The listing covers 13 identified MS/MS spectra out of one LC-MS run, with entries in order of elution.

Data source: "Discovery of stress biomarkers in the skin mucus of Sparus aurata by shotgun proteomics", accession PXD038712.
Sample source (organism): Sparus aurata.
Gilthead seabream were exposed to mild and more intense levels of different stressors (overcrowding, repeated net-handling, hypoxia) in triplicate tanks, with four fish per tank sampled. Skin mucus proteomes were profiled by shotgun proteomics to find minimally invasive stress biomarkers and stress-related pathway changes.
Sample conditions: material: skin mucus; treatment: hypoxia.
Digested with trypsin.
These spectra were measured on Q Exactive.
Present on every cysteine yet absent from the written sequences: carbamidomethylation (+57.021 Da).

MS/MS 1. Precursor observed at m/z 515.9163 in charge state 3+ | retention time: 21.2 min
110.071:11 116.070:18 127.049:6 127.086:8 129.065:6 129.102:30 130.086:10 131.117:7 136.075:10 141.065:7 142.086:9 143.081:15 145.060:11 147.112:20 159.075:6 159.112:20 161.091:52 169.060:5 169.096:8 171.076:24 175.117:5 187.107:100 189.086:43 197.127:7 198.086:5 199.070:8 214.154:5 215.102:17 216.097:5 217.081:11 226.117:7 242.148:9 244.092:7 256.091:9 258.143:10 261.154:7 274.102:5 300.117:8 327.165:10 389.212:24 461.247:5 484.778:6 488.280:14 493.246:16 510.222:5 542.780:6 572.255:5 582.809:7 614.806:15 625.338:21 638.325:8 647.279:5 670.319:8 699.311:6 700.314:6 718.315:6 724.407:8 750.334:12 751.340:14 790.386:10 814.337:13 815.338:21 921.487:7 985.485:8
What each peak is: 147.11 (y1 +K) | 389.21 (y3 +NQ) | 488.28 (y4 +V) | 625.34 (y5 +H) | 724.41 (y6 +V) | 985.49 (y8 +NM(ox)) | 493.25 (y8++) | 542.78 (y9++ +V) | 614.81 (y11++ +GS) | 189.09 (b2 +TS) | 700.31 (b13++) | 129.10 (y1-H2O) | 130.09 (y1-NH3) | 258.14 (y2-NH3) | 921.49 (y8-CH4SO) | 461.25 (y8-CH4SO++) | 582.81 (y11-CH4SO++) | 670.32 (y12-H2O++) | 171.08 (b2-H2O) | 300.12 (b3-H2O) | 161.09 (a2) | 256.09 (SEG-H2O internal) | 274.10 (SEG internal) | 110.07 (immonium H)
Best candidate: TSEGSVNM(ox)VHVNQK
Estimated probability: 0.99
Lower-ranked matches: none
Precursor mass error: +1.1 ppm | Bonds covered: 9 of 13 | Residues whose order the peaks leave open: T1-S2, G4-S5, N7-M8, N12-Q13

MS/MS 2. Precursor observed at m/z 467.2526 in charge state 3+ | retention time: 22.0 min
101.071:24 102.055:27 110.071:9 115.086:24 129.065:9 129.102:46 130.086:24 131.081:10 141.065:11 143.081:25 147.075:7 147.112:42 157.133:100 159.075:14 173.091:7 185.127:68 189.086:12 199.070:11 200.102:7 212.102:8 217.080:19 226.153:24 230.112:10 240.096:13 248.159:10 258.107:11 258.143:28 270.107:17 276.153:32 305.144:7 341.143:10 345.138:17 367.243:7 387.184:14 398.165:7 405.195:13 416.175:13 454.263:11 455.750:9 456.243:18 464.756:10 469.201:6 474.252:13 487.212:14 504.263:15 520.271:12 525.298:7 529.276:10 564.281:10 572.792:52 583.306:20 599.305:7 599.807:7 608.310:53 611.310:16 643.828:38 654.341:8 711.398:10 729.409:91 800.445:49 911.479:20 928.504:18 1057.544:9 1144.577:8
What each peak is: 147.11 (y1 +K) | 276.15 (y2 +E) | 405.20 (y3 +E) | 504.26 (y4 +V) | 729.41 (y6 +PK) | 800.45 (y7 +A) | 928.50 (y8 +Q) | 464.76 (y8++) | 1057.54 (y9 +E) | 529.28 (y9++) | 1144.58 (y10 +S) | 572.79 (y10++) | 608.31 (y11++ +A) | 643.83 (y12++ +A) | 185.13 (b2 +IA) | 129.10 (y1-H2O) | 130.09 (y1-NH3) | 258.14 (y2-H2O) | 387.18 (y3-H2O) | 711.40 (y6-H2O) | 911.48 (y8-NH3) | 455.75 (y8-H2O++) | 456.24 (y8-NH3++) | 520.27 (y9-H2O++) | 564.28 (y10-NH3++) | 599.31 (y11-H2O++) | 157.13 (a2) | 115.09 (AA-CO internal) | 131.08 (AS-CO internal) | 141.07 (AS-H2O internal) | 143.08 (AA internal) | 159.08 (AS internal) | 189.09 (SE-CO internal) | 199.07 (SE-H2O internal) | 200.10 (QA internal) | 212.10 (AAS-H2O internal) | 217.08 (SE internal) | 226.15 (PK internal) | 230.11 (AAS internal) | 240.10 (EQ-H2O internal) | 258.11 (EQ internal) | 345.14 (SEQ internal) | 416.18 (ASEQ internal) | 454.26 (PKVE internal) | 583.31 (PKVEE internal) | 101.07 (immonium Q) | 102.06 (immonium E) | 599.81 (y11-H2O++ isotope)
Best candidate: IAASEQAPKVEEK
Estimated probability: 0.99
Lower-ranked matches: none
Precursor mass error: +0.4 ppm | Bonds covered: 11 of 12 | From protein: Thymopoietin a (tmpoa, A0A671V601) | Residues whose order the peaks leave open: P8-K9

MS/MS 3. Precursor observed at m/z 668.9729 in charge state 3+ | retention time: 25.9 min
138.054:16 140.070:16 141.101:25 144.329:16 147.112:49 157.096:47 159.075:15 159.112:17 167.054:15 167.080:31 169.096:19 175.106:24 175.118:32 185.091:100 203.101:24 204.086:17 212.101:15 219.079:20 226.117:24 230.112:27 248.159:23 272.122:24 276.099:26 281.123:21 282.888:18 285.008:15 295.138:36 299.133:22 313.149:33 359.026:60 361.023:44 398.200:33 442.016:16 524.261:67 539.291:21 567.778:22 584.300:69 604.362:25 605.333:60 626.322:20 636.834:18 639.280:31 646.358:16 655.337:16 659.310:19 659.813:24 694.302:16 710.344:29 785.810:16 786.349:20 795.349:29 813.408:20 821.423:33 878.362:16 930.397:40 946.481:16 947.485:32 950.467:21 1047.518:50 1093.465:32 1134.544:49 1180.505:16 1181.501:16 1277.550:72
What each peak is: 147.11 (y1 +K) | 539.29 (y5) | 626.32 (y6 +S) | 786.35 (y7 +C) | 930.40 (y9 +GS) | 1093.47 (y10 +Y) | 1180.51 (y11 +S) | 1277.55 (y12 +P) | 639.28 (y12++) | 795.35 (y15++ +PSQ) | 230.11 (b2 +QT) | 694.30 (y13-H2O++) | 212.10 (b2-H2O) | 299.13 (b3-H2O) | 398.20 (b4-H2O) | 710.34 (b7-H2O) | 295.14 (PSQ-H2O internal) | 313.15 (PSQ internal) | 1181.50 (y11 isotope)
Best candidate: QTSVPSQPSYGSCSPTHGK
Estimated probability: 0.99
Lower-ranked matches: none
Precursor mass error: -1.9 ppm | Bonds covered: 10 of 18 | From protein: Tumor protein 63 (p63) (TP63, A0A671UWB9) | Residues whose order the peaks leave open: Q1-T2, S3-V4, P5-Q7, G11-S12, P15-G18
Probably mixed in: TTSPEETTIETK (2+), giving 203.10 (b2) | 248.16 (y2) | 821.42 (y7) | 950.47 (y8) | 1047.52 (y9) | 1134.54 (y10)

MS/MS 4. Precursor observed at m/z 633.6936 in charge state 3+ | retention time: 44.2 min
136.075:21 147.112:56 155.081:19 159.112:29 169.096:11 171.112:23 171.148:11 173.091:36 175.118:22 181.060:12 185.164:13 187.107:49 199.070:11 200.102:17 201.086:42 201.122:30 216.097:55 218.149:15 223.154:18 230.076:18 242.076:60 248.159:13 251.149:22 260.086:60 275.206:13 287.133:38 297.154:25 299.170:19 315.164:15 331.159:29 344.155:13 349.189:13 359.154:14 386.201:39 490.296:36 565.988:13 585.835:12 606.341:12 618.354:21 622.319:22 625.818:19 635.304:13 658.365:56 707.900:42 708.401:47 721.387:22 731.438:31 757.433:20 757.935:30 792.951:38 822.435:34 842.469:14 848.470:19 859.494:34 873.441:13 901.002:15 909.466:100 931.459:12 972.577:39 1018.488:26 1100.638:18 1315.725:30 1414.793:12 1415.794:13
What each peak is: 147.11 (y1 +K) | 275.21 (y2 +K) | 490.30 (y4 +SQ) | 618.35 (y5 +Q) | 731.44 (y6 +L) | 859.49 (y7 +Q) | 972.58 (y8 +L) | 1100.64 (y9 +Q) | 1315.73 (y11 +SQ) | 658.37 (y11++) | 1414.79 (y12 +V) | 707.90 (y12++) | 757.43 (y13++ +V) | 792.95 (y14++ +A) | 187.11 (b2 +VS) | 315.16 (b3 +Q) | 386.20 (b4 +A) | 842.47 (y7-NH3) | 606.34 (y10-NH3++) | 848.47 (y15-NH3++) | 169.10 (b2-H2O) | 297.15 (b3-H2O) | 909.47 (b9-H2O) | 159.11 (a2) | 171.11 (AV internal) | 200.10 (QA internal) | 216.10 (SQ internal) | 287.13 (SQA internal) | 299.17 (QAV internal) | 344.16 (SQQ internal) | 708.40 (y12++ isotope) | 757.94 (y13++ isotope) | 1415.79 (y12 isotope)
Best candidate: VSQAVVSQQLQLQSQKK
Estimated probability: 0.99
Lower-ranked matches: none
Precursor mass error: +0.2 ppm | Bonds covered: 13 of 16 | From protein: Envoplakin-like (LOC115575925, A0A671U1Y1) | Residues whose order the peaks leave open: V1-S2, S7-Q8, S14-Q15

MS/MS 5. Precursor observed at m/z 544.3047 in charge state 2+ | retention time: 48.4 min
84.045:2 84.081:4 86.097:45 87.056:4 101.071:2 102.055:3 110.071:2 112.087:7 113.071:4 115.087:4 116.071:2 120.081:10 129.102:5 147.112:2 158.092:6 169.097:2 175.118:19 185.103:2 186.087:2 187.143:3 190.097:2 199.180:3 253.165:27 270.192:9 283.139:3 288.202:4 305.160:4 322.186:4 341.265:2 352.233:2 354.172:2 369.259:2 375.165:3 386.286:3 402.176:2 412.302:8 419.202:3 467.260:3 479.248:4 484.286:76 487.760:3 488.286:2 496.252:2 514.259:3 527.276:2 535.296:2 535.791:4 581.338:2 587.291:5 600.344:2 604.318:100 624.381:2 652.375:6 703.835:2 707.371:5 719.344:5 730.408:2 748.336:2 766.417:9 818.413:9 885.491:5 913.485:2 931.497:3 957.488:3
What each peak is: 175.12 (y1 +R) | 322.19 (y2 +F) | 604.32 (y5 +PAN) | 719.34 (y6 +D) | 818.41 (y7 +V) | 487.76 (y8++ +R) | 270.19 (b2 +LR) | 369.26 (b3 +V) | 484.29 (b4 +D) | 581.34 (b5 +P) | 652.38 (b6 +A) | 766.42 (b7 +N) | 913.49 (b8 +F) | 158.09 (y1-NH3) | 305.16 (y2-NH3) | 419.20 (y3-NH3) | 587.29 (y5-NH3) | 957.49 (y8-NH3) | 479.25 (y8-NH3++) | 253.17 (b2-NH3) | 352.23 (b3-NH3) | 467.26 (b4-NH3) | 341.27 (a3) | 624.38 (a6) | 885.49 (a8) | 535.30 (prec-H2O++) | 535.79 (prec-NH3++) | 169.10 (PA internal) | 186.09 (AN internal) | 283.14 (PAN internal) | 86.10 (immonium L/I) | 87.06 (immonium N) | 112.09 (immonium R-NH3) | 120.08 (immonium F)
Best candidate: LRVDPANFR
Estimated probability: 0.99
Lower-ranked matches: none
Precursor mass error: +1.3 ppm | Bonds covered: 8 of 8 | From protein: Alpha-2 globin (Q19LH2) | Residues whose order the peaks leave open: none

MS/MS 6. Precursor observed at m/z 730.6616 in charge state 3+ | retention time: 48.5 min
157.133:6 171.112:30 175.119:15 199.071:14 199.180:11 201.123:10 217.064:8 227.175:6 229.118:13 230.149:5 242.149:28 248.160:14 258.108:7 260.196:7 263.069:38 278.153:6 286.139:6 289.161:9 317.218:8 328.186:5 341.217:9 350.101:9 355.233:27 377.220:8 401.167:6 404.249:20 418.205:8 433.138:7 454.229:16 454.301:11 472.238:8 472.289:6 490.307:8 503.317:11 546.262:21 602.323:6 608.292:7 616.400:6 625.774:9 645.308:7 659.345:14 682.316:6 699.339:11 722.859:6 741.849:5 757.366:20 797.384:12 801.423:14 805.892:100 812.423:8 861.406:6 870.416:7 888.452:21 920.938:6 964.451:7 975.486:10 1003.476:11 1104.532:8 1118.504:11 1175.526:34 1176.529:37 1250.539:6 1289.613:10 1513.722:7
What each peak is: 248.16 (y2 +TK) | 1513.72 (y12) | 757.37 (y12++) | 805.89 (y13++ +P) | 870.42 (y14++ +E) | 920.94 (y15++ +T) | 964.45 (y16++ +S) | 263.07 (b2 +M(ox)D) | 350.10 (b3 +S) | 230.15 (y2-H2O) | 797.38 (y13-NH3++) | 861.41 (y14-H2O++) | 199.07 (b2-CH4SO) | 433.14 (b4-H2O)
Best candidate: M(ox)DSTEPPYSENRYNEITK
Estimated probability: 0.90
Lower-ranked matches: none
Precursor mass error: +2.1 ppm | Bonds covered: 6 of 17 | From protein: Elongation factor 1-alpha (LOC115578801, A0A671YTV1) | Residues whose order the peaks leave open: M1-D2, P7-I16, T17-K18

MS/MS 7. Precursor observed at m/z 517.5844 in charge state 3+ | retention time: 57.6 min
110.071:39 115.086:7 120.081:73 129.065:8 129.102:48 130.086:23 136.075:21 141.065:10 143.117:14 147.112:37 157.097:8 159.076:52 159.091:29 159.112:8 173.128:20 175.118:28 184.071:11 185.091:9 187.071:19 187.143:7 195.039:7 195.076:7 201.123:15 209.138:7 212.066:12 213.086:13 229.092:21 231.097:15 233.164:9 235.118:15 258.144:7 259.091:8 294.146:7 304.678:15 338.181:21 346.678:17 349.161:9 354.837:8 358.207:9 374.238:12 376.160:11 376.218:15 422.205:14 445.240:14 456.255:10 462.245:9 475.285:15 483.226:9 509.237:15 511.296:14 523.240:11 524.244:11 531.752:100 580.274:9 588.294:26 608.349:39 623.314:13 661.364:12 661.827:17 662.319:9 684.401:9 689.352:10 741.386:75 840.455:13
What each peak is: 175.12 (y1 +R) | 346.68 (y5++) | 483.23 (y8++ +SAD) | 531.75 (y9++ +P) | 588.29 (y10++ +L) | 661.83 (y11++ +F) | 229.09 (b2 +NN) | 376.16 (b3 +F) | 523.24 (y9-NH3++) | 212.07 (b2-NH3) | 445.24 (FLPS internal) | 120.08 (immonium F)
Best candidate: NNFLPSADMETRR
Estimated probability: 0.99
Lower-ranked matches: none
Precursor mass error: +0.4 ppm | Bonds covered: 6 of 12 | From protein: ubiquitinyl hydrolase 1 (USP9X, A0A671XWB2) | Residues whose order the peaks leave open: S6-D8, M9-R12

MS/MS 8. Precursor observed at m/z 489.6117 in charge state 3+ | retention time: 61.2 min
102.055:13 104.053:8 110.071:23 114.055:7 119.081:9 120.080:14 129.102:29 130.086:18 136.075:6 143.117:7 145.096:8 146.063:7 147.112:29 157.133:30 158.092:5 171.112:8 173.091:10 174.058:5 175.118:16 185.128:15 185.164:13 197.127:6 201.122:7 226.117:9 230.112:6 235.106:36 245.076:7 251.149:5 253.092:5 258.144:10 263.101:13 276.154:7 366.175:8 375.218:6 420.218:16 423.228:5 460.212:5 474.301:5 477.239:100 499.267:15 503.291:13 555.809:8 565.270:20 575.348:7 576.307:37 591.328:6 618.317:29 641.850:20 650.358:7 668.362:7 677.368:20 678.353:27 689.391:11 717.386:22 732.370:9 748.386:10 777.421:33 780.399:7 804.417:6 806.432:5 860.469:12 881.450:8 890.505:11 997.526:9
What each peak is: 147.11 (y1 +K) | 276.15 (y2 +E) | 375.22 (y3 +V) | 732.37 (y6 +LDE) | 860.47 (y7 +K) | 997.53 (y8 +H) | 499.27 (y8++) | 555.81 (y9++ +L) | 591.33 (y10++ +A) | 641.85 (y11++ +T) | 677.37 (y12++ +A) | 185.13 (b2 +LA) | 129.10 (y1-H2O) | 130.09 (y1-NH3) | 258.14 (y2-H2O) | 668.36 (y12-H2O++) | 157.13 (a2) | 102.06 (immonium E) | 110.07 (immonium H)
Best candidate: LATALHKLDEVEK
Estimated probability: 0.99
Lower-ranked matches: none
Precursor mass error: -0.5 ppm | Bonds covered: 10 of 12 | From protein: Tropomyosin alpha-3 chain-like (LOC115581997, A0A671UX99) | Residues whose order the peaks leave open: L8-E10

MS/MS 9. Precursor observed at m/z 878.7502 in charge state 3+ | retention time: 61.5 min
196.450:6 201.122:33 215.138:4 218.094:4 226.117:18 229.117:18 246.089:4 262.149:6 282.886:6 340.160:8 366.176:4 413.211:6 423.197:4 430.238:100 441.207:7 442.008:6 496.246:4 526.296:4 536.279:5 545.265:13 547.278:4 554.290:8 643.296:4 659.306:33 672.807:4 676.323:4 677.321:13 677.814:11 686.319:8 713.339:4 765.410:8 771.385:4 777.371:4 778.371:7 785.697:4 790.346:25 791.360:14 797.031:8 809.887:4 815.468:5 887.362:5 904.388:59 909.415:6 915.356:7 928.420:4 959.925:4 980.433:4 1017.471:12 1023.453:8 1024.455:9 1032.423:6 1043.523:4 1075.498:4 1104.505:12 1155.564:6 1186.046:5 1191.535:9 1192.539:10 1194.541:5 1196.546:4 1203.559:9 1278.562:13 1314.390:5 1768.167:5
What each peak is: 262.15 (y2 +SR) | 430.24 (y4 +PA) | 545.27 (y5 +D) | 659.31 (y6 +N) | 790.35 (y7 +M) | 904.39 (y8 +N) | 1017.47 (y9 +L) | 1104.51 (y10 +S) | 1191.54 (y11 +S) | 1278.56 (y12 +S) | 1203.56 (y22++) | 229.12 (b2 +VE) | 413.21 (y4-NH3) | 887.36 (y8-NH3) | 1194.54 (y22-H2O++) | 713.34 (b13-H2O++) | 201.12 (a2) | 215.14 (TI internal) | 218.09 (NM-CO internal) | 226.12 (PQ internal) | 246.09 (NM internal) | 340.16 (PQN internal) | 441.21 (PQNT internal) | 554.29 (PQNTI internal) | 1192.54 (y11 isotope)
Best candidate: VEPQNTIKDETTSSSLNMNDPASR
Estimated probability: 0.90
Lower-ranked matches: none
Precursor mass error: +1.9 ppm | Bonds covered: 11 of 23 | From protein: Family with sequence similarity 83 member Hb (fam83hb, A0A671UF93) | Residues whose order the peaks leave open: V1-E2, P3-T12, P21-A22, S23-R24

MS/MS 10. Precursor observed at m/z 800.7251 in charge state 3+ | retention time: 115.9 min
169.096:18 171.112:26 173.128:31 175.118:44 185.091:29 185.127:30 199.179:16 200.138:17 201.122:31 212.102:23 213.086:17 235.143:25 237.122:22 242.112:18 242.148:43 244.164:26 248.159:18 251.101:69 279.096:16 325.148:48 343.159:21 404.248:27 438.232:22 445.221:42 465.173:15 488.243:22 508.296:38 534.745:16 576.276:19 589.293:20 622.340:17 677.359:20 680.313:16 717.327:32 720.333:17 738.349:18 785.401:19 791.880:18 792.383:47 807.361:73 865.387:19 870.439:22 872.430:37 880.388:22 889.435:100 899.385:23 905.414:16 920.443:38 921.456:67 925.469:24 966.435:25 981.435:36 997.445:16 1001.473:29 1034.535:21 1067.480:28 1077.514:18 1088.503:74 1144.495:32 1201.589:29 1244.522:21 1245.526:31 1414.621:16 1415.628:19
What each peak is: 175.12 (y1 +R) | 488.24 (y4 +PSE) | 589.29 (y5 +T) | 720.33 (y6 +M) | 807.36 (y7 +S) | 920.44 (y8 +L) | 738.35 (y14++) | 185.13 (b2 +LA) | 925.47 (b11) | 1201.59 (y12-NH3)
Best candidate: LANPGSGSAGLPCGGALLSMTPSER
Estimated probability: 0.90
Lower-ranked matches: none
Precursor mass error: -1.6 ppm | Bonds covered: 8 of 24 | From protein: Ubiquitin-associated protein 1 (UBAP1, A0A671U4E3) | Residues whose order the peaks leave open: L1-A2, N3-L11, P12-L17, P22-E24

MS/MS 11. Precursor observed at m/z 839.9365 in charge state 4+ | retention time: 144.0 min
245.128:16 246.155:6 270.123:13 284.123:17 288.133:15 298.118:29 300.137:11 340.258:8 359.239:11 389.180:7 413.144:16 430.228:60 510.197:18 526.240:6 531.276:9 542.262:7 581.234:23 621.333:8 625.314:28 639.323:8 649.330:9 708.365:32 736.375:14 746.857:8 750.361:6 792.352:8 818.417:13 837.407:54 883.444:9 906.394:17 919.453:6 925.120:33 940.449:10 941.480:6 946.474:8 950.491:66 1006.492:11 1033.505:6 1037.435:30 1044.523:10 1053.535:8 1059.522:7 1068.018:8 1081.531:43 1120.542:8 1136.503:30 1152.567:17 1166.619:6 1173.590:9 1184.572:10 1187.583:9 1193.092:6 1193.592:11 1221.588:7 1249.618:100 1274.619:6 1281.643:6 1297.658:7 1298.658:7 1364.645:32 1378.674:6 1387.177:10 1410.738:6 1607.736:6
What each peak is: 430.23 (y4) | 531.28 (y5 +T) | 792.35 (y7 +CT) | 906.39 (y8 +N) | 1037.44 (y9 +M) | 1136.50 (y10 +V) | 746.86 (y13++ +DKL) | 1607.74 (y14 +D) | 1068.02 (y19++) | 1193.09 (y21++ +HL) | 1274.62 (y22++ +Y) | 1387.18 (y24++ +PQ) | 925.12 (y24+++) | 1006.49 (y26+++ +PF) | 340.26 (b3 +III) | 1184.57 (y21-NH3++) | 1378.67 (y24-NH3++) | 284.12 (PGE internal) | 389.18 (PQY internal) | 526.24 (PQYH internal) | 639.32 (PQYHL internal) | 1193.59 (y21++ isotope)
Best candidate: IIIPFPQYHLTAEIIDDKLVMNCTTPGEK
Estimated probability: 0.90
Lower-ranked matches: none
Precursor mass error: -0.8 ppm | Bonds covered: 13 of 28 | From protein: Fatty acid binding protein 6 (FABP6, A0A671UIH7) | Residues whose order the peaks leave open: P4-F5, P6-Q7, H9-L10, T11-I15, D17-L19, C23-T24, P26-K29
Probably mixed in: EWDPAMLESFDIAR (2+), giving 246.16 (y2) | 359.24 (y3) | 621.33 (y5) | 708.37 (y6) | 837.41 (y7) | 950.49 (y8) | 1081.53 (y9) | 1152.57 (y10) | 1249.62 (y11) | 1364.65 (y12)

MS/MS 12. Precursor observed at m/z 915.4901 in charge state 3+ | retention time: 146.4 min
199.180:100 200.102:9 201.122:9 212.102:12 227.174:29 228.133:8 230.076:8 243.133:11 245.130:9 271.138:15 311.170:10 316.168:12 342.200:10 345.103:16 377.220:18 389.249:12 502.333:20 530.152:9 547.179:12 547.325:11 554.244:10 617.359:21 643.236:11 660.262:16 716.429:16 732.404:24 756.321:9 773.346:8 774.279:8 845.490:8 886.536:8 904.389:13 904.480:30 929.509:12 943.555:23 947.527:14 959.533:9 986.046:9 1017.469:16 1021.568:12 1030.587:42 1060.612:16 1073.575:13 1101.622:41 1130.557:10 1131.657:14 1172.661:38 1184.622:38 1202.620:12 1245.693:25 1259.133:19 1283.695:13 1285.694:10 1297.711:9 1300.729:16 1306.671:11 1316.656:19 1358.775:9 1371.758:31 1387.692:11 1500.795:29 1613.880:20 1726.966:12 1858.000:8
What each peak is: 389.25 (y3 +NKK) | 502.33 (y4 +L) | 617.36 (y5 +D) | 716.43 (y6 +V) | 886.54 (y8 +GI) | 943.56 (y9 +G) | 1030.59 (y10 +S) | 1101.62 (y11 +A) | 1172.66 (y12 +A) | 1300.73 (y13 +Q) | 1371.76 (y14 +A) | 1500.80 (y15 +E) | 1613.88 (y16 +L) | 1726.97 (y17 +L) | 1858.00 (y18 +M) | 929.51 (y18++) | 986.05 (y19++ +L) | 1021.57 (y20++ +A) | 1259.13 (y24++) | 227.17 (b2 +LI) | 342.20 (b3 +D) | 773.35 (b7) | 1017.47 (b9 +LM) | 1130.56 (b10 +L) | 1283.70 (y13-NH3) | 1306.67 (y25-H2O++) | 554.24 (b5-NH3) | 756.32 (b7-NH3) | 199.18 (a2) | 200.10 (AQ internal) | 228.13 (LN internal) | 230.08 (DN internal) | 243.13 (LE internal) | 245.13 (LM internal) | 316.17 (MAL internal) | 345.10 (DND internal)
Best candidate: LIDNDMALMLLEAQAASGGIVDLNKK picked at isotope +1
Estimated probability: 0.90
Lower-ranked matches: none
Bonds covered: 19 of 25 | Residues whose order the peaks leave open: N4-M6, G19-I20, N24-K26
Probably mixed in: AAQIELLHALANIANENNLGQGIMVK (3+), giving 271.14 (b3) | 377.22 (y3) | 547.33 (y5) | 732.40 (y7) | 845.49 (y8) | 947.53 (b9) | 959.53 (y9) | 1060.61 (b10) | 1073.58 (y10) | 1202.62 (y11) | 1245.69 (b12) | 1316.66 (y12) | 1358.78 (b13) | 1387.69 (y13)

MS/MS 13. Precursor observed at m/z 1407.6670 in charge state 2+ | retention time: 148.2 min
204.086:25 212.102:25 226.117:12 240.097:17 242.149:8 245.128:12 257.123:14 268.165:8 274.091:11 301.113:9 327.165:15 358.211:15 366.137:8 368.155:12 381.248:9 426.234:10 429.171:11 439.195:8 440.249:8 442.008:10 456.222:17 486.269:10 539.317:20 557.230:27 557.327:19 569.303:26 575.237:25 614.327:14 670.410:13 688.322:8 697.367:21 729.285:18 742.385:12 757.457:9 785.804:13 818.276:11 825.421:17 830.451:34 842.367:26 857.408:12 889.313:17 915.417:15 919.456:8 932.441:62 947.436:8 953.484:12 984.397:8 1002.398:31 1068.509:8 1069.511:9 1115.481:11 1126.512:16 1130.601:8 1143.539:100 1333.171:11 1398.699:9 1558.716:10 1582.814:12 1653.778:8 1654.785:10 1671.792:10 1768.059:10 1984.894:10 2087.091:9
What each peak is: 575.24 (y5) | 688.32 (y6 +I) | 932.44 (y8 +PF) | 1143.54 (y10 +PN) | 1984.89 (y18) | 557.33 (b6) | 670.41 (b7 +I) | 1558.72 (b15) | 1671.79 (b16 +I) | 301.11 (y3-H2O) | 429.17 (y4-H2O) | 557.23 (y5-H2O) | 915.42 (y8-NH3) | 1126.51 (y10-NH3) | 327.17 (b4-H2O) | 426.23 (b5-H2O) | 539.32 (b6-H2O) | 1653.78 (b16-H2O) | 1654.79 (b16-NH3) | 212.10 (PN internal) | 226.12 (PQ internal) | 242.15 (IQ internal) | 245.13 (PF internal) | 257.12 (QQ internal) | 358.21 (PFI internal) | 456.22 (PNPF internal) | 486.27 (VLIC internal) | 569.30 (PNPFI internal) | 614.33 (PFIQQ internal) | 697.37 (PNPFIQ internal) | 742.39 (PFIQQQ internal)
Best candidate: GTSVVLICPQDGMEAIPNPFIQQQDG
Estimated probability: 0.90
Lower-ranked matches: none
Precursor mass error: -6.0 ppm | Bonds covered: 8 of 25 | From protein: U6 snRNA-associated Sm-like protein LSm7 (LSM7, A0A671YX64) | Residues whose order the peaks leave open: G1-L6, P9-A15, P17-N18, P19-F20, Q22-G26